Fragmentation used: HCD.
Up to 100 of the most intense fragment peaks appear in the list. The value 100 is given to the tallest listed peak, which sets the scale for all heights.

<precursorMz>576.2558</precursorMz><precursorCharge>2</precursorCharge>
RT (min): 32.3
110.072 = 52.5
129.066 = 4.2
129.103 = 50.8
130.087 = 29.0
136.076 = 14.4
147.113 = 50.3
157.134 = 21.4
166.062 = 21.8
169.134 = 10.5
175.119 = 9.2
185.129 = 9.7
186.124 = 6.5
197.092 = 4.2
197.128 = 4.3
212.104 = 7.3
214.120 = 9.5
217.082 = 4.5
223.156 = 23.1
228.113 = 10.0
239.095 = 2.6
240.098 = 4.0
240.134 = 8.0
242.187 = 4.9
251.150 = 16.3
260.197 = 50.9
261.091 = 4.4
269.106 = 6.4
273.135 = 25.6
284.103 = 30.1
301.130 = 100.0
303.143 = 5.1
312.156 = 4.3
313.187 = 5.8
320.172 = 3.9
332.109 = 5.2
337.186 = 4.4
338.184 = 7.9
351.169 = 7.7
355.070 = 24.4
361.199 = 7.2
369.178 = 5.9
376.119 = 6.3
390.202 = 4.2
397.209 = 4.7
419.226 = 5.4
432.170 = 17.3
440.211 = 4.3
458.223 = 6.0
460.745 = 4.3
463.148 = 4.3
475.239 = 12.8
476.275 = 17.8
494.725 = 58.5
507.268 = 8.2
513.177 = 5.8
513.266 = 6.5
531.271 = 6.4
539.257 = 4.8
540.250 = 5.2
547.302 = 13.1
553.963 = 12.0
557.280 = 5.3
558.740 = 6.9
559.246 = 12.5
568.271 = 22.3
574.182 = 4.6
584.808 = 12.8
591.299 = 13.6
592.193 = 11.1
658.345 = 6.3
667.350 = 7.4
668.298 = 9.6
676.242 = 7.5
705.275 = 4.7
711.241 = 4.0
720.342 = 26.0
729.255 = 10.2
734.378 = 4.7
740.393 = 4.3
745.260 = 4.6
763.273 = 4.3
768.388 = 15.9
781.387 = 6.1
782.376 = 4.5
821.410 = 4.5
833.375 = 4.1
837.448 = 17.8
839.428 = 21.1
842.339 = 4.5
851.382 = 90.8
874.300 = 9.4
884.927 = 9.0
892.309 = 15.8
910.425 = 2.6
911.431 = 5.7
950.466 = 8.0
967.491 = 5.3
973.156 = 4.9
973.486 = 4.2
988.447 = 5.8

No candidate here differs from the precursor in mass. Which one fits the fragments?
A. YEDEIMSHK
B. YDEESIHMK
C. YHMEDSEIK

C
The matched b and y ions number 3 for A, 3 for B and 13 for C.

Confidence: 99%
Fragment matches: 110.072 is Imm-H, 129.103 is y1-H2O, 130.087 is y1-NH3, 136.076 is Imm-Y, 147.113 is y1, 217.082 is internal-SE, 242.187 is y2-H2O, 260.197 is y2, 261.091 is internal-ME, 269.106 is internal-HM, 273.135 is a2, 301.130 is b2, 332.109 is internal-EDS, 376.119 is internal-MED, 432.170 is b3, 463.148 is internal-MEDS, 476.275 is y4, 494.725 is y8 2+, 513.177 is internal-HMED, 591.299 is y5, 676.242 is b5, 720.342 is y6, 745.260 is b6-H2O, 763.273 is b6, 833.375 is y7-H2O, 851.382 is y7, 874.300 is b7-H2O, 892.309 is b7, 988.447 is y8